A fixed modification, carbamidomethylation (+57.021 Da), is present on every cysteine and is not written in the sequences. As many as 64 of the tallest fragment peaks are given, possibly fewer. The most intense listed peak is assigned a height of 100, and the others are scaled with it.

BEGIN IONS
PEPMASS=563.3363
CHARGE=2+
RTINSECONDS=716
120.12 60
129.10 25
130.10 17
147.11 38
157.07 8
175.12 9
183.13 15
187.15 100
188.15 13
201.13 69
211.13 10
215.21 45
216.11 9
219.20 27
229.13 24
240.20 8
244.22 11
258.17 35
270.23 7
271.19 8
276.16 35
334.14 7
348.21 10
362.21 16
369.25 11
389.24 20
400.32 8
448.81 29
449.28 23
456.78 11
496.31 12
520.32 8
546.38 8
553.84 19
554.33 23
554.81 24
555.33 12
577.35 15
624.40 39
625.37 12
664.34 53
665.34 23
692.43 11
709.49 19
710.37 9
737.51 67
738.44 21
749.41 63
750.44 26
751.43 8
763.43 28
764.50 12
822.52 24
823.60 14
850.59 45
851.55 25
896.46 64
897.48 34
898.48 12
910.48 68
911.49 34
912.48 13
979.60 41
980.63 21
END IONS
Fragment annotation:
y1	147.11
y2	276.16
y3	389.24
b2	270.23
b4	496.31
b5	624.40
b6	737.51
b7	850.59
b8	979.60
y2-H2O	258.17
a6	709.49
a7	822.52
y1-H2O or a1	129.10
parent-H2O++	554.33
b5 M+1	625.37
b6 M+1	738.44
b7 M+1	851.55
b8 M+1	980.63
Possible sequences:
1) RIPEQIIEK (0.99)
Mods: none; Calculated monoisotopic mass: 1124.6554 Da; Explained intensity: 31%; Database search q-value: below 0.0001; Residues the ladder does not order: R1-I2, P3-E4

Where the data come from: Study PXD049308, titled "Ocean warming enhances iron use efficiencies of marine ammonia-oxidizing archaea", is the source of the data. The sample under study is from Nitrosopumilus maritimus SCM1. Experimental condition: strain: SCM1; material: whole cells; medium: trace metal clean medium with 1 mM ammonia. The proteins underwent trypsin digestion. Source instrument: Orbitrap Fusion. Expect fragment mass errors of up to 0.5 m/z.